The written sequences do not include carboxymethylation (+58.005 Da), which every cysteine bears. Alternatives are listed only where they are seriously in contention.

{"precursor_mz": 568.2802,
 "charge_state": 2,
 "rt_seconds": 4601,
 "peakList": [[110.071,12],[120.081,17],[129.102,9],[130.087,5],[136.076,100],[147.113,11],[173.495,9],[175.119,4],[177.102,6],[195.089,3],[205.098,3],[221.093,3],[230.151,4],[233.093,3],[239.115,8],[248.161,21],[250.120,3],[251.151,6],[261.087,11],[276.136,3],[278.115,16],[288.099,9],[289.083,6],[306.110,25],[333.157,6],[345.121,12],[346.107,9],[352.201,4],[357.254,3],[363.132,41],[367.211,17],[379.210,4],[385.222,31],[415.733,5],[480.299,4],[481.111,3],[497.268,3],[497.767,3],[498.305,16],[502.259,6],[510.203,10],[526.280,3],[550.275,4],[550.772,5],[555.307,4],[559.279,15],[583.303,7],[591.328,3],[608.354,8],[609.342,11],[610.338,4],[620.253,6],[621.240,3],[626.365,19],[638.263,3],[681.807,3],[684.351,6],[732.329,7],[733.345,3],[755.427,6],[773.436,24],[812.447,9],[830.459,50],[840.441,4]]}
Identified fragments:
y1+ +K: 147.113
y2+ +T: 248.161
y3+ +H: 385.222
y4+ +I: 498.305
y5+ +Q: 626.365
y6+ +F: 773.436
y7+ +G: 830.459
y7++: 415.733
y8++ +Y: 497.268
b2+ +(+27.99)-NY: 306.110
b3+ +G: 363.132
b4+ +F: 510.203
b5+ +Q: 638.263
y1-H2O+: 129.102
y1-NH3+: 130.087
y2-H2O+: 230.151
y3-H2O+: 367.211
y4-H2O+: 480.299
y5-H2O+: 608.354
y5-NH3+: 609.342
y6-H2O+: 755.427
y7-H2O+: 812.447
b2-H2O+: 288.099
b2-NH3+: 289.083
b3-H2O+: 345.121
b3-NH3+: 346.107
b5-H2O+: 620.253
b5-NH3+: 621.240
b6-H2O+: 733.345
a2+: 278.115
prec-H2O++: 559.279
int(GF-CO): 177.102
int(GF): 205.098
int(YG): 221.093
int(HT): 239.115
int(IH): 251.151
int(FQ): 276.136
int(GFQ): 333.157
int(IHT): 352.201
int(QIH): 379.210
int(FQIH): 526.280
imm. H: 110.071
imm. F: 120.081
imm. Y: 136.076
y8++ iso1: 497.767
Best candidate: (+27.99)-NYGFQIHTK - highly likely
Modified residues: formylation on the N-terminus
Elemental formula: C52H74N14O15
Theoretical neutral mass: 1134.5458 Da
Error: +0.0 ppm
Matched intensity: 87%
Measured neutral mass: 1134.546 Da
Order taken from the database: none

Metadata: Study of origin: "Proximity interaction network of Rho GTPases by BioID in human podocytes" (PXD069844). The sample was prepared from Homo sapiens. Sample conditions: material: immortalized podocytes, streptavidin pulldown; treatment: BioID bait Rac1; genotype: wild type. The digestion used trypsin. For these measurements the instrument was Orbitrap Fusion.